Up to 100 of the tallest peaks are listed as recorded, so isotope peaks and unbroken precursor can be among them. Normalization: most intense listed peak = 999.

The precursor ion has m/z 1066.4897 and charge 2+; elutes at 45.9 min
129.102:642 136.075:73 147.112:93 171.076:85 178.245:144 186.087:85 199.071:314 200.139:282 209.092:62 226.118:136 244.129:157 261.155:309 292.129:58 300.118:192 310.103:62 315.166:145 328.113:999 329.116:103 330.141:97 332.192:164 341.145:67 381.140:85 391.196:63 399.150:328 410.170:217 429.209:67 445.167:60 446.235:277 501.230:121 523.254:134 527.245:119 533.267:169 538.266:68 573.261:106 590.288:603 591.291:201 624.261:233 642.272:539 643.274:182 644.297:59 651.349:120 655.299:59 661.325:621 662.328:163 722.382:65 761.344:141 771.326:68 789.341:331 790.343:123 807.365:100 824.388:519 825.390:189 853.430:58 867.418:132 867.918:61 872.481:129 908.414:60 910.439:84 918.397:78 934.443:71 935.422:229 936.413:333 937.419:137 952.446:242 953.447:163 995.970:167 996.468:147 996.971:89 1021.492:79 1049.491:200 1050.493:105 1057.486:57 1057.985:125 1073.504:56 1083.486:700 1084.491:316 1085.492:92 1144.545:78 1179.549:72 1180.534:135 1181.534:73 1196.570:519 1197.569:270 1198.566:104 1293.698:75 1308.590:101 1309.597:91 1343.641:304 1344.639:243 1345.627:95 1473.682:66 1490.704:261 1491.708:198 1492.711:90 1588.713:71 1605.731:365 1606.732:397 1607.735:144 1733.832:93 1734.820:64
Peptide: [Delta:H(2)C(2)]-DGEAKDFFLMQYAGSNANK
Match probability: 90%
Alternatives: -
Mods: an acetaldehyde adduct on the N-terminus
Calculated mass: 2130.9681 Da
Share of listed intensity explained: 92%
Bonds covered: 18 of 18
Order not shown by the fragments: none
Fragment assignments: 147.11 = y1, 261.16 = y2, 332.19 = y3, 446.24 = y4, 533.27 = y5, 590.29 = y6, 661.33 = y7, 824.39 = y8, 952.45 = y9, 1083.49 = y10, 1196.57 = y11, 1343.64 = y12, 1490.70 = y13, 1605.73 = y14, 1733.83 = y15, 867.42 = y15++, 995.97 = y18++, 199.07 = b2, 328.11 = b3, 399.15 = b4, 527.25 = b5, 642.27 = b6, 789.34 = b7, 936.41 = b8, 1049.49 = b9, 1180.53 = b10, 1308.59 = b11, 129.10 = y1-H2O, 244.13 = y2-NH3, 315.17 = y3-NH3, 429.21 = y4-NH3, 573.26 = y6-NH3, 644.30 = y7-NH3, 807.37 = y8-NH3, 934.44 = y9-H2O, 935.42 = y9-NH3, 1179.55 = y11-NH3, 1473.68 = y13-NH3, 1588.71 = y14-NH3, 310.10 = b3-H2O, 381.14 = b4-H2O, 624.26 = b6-H2O, 771.33 = b7-H2O, 918.40 = b8-H2O, 171.08 = a2, 300.12 = a3, 761.34 = a7, 908.41 = a8, 1021.49 = a9, 1057.49 = p-H2O++, 1057.99 = p-NH3++, 186.09 = internal NA, 200.14 = internal AK, 292.13 = internal QY, 330.14 = internal AGSN, 391.20 = internal KDF, 410.17 = internal DFF, 523.25 = internal DFFL, 538.27 = internal KDFF, 136.08 = Imm-Y, 329.12 = b3 isotope, 591.29 = y6 isotope, 643.27 = b6 isotope, 662.33 = y7 isotope, 790.34 = b7 isotope, 825.39 = y8 isotope, 867.92 = y15++ isotope, 937.42 = b8 isotope, 953.45 = y9 isotope, 996.47 = y18++ isotope, 996.97 = y18++ 2nd isotope, 1050.49 = b9 isotope, 1084.49 = y10 isotope, 1085.49 = y10 2nd isotope, 1181.53 = b10 isotope, 1197.57 = y11 isotope, 1198.57 = y11 2nd isotope, 1309.60 = b11 isotope, 1344.64 = y12 isotope, 1491.71 = y13 isotope, 1492.71 = y13 2nd isotope, 1606.73 = y14 isotope, 1607.74 = y14 2nd isotope

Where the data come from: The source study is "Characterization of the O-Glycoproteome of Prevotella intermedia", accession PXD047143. Origin (species): Prevotella intermedia ATCC 25611 = DSM 20706. The sample: strain: ATCC 25611. The protease used was trypsin. The experiment used Orbitrap Fusion Lumos as its mass spectrometer.